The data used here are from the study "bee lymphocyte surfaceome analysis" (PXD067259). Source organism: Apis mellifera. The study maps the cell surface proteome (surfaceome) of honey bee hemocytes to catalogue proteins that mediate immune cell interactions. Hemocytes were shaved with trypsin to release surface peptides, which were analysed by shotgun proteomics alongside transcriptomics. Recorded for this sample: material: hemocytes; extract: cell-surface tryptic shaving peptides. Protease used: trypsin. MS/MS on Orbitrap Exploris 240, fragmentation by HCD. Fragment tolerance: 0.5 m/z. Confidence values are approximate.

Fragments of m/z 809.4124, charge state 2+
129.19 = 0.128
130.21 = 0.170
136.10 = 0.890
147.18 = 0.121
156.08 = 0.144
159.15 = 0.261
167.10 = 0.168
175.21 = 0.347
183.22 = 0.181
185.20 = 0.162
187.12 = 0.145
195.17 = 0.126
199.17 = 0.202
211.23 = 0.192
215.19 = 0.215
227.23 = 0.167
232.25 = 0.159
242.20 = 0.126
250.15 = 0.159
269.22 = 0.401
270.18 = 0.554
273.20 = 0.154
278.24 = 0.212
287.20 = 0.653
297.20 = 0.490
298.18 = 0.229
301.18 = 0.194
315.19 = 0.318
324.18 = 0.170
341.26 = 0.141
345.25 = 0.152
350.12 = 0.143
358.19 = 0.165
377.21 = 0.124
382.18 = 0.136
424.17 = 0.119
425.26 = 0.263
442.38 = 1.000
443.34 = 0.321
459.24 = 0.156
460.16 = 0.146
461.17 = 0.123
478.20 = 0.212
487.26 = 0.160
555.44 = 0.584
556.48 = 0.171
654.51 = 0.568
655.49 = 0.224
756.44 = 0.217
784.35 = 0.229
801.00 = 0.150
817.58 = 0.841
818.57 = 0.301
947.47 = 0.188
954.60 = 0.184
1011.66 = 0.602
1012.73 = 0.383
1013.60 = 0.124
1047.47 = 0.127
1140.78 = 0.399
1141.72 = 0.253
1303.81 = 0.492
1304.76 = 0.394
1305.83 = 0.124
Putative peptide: QWYEGHYVLPLGR
How sure: near certain, 99%
Competing matches: none
Modified residues: none
Precursor mass error: +0.2 ppm
Explained intensity: 64%
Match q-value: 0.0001
Fragment ions:
129.19 = 0.128 (?)
130.21 = 0.170 (?)
136.10 = 0.890 (immonium Y)
147.18 = 0.121 (?)
156.08 = 0.144 (?)
159.15 = 0.261 (immonium W)
167.10 = 0.168 (?)
175.21 = 0.347 (y1)
183.22 = 0.181 (?)
185.20 = 0.162 (?)
187.12 = 0.145 (?)
195.17 = 0.126 (?)
199.17 = 0.202 (?)
211.23 = 0.192 (?)
215.19 = 0.215 (y2-NH3)
227.23 = 0.167 (?)
232.25 = 0.159 (y2)
242.20 = 0.126 (?)
250.15 = 0.159 (?)
269.22 = 0.401 (?)
270.18 = 0.554 (?)
273.20 = 0.154 (?)
278.24 = 0.212 (?)
287.20 = 0.653 (a2)
297.20 = 0.490 (b2-H2O)
298.18 = 0.229 (?)
301.18 = 0.194 (?)
315.19 = 0.318 (b2)
324.18 = 0.170 (?)
341.26 = 0.141 (?)
345.25 = 0.152 (y3)
350.12 = 0.143 (?)
358.19 = 0.165 (?)
377.21 = 0.124 (?)
382.18 = 0.136 (?)
424.17 = 0.119 (?)
425.26 = 0.263 (y4-NH3)
442.38 = 1.000 (y4)
443.34 = 0.321 (y4 M+1)
459.24 = 0.156 (?)
460.16 = 0.146 (?)
461.17 = 0.123 (?)
478.20 = 0.212 (b3)
487.26 = 0.160 (?)
555.44 = 0.584 (y5)
556.48 = 0.171 (y5 M+1)
654.51 = 0.568 (y6)
655.49 = 0.224 (y6 M+1)
756.44 = 0.217 (?)
784.35 = 0.229 (b6-NH3)
801.00 = 0.150 (?)
817.58 = 0.841 (y7)
818.57 = 0.301 (y7 M+1)
947.47 = 0.188 (b7-NH3)
954.60 = 0.184 (y8)
1011.66 = 0.602 (y9)
1012.73 = 0.383 (y9 M+1)
1013.60 = 0.124 (?)
1047.47 = 0.127 (?)
1140.78 = 0.399 (y10)
1141.72 = 0.253 (y10 M+1)
1303.81 = 0.492 (y11)
1304.76 = 0.394 (y11 M+1)
1305.83 = 0.124 (?)